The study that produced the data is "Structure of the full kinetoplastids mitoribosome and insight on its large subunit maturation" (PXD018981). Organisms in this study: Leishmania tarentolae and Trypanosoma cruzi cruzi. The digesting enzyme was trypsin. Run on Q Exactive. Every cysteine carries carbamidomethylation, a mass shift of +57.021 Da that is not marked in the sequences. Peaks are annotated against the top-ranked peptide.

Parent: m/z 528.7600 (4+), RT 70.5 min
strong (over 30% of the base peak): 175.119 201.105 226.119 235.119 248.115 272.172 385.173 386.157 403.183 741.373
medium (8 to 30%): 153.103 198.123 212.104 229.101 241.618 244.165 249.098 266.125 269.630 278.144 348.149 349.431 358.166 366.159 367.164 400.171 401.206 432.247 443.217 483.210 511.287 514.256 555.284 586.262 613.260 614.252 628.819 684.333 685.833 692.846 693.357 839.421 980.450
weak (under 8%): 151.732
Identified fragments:
mz,ion
175.119,y1 +R
443.217,y3 +MH
514.256,y4 +A
839.421,y7 +PEV
555.284,y9^2 +NR
628.819,y10^2 +F
692.846,y11^2 +Q
741.373,y12^2 +P
266.125,b2 +QH
403.183,b3 +H
685.833,b11^2
684.333,y11-17^2
248.115,b2-18
249.098,b2-17
385.173,b3-18
386.157,b3-17
483.210,b4-17
241.618,b4-18^2
613.260,b5-18
614.252,b5-17
198.123,int(PQ-28)
201.105,int(PM-28)
226.119,int(PQ)
229.101,int(PM)
235.119,int(HP)
366.159,int(HPM)
First choice: QHHPMPQFNRPEVAMHR, 0.99
Mods: none; Calculated mass: 2111.0054 Da; Share of listed intensity explained: 73%; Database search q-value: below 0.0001; Source protein: Uncharacterized protein (LtaPh_2719700, A0A640KKQ5); Protein positions: 1191-1207; Organism: Leishmania tarentolae; Residues whose order the peaks leave open: Q1-H2, P4-M5, N9-R10, E12-V13, M15-H16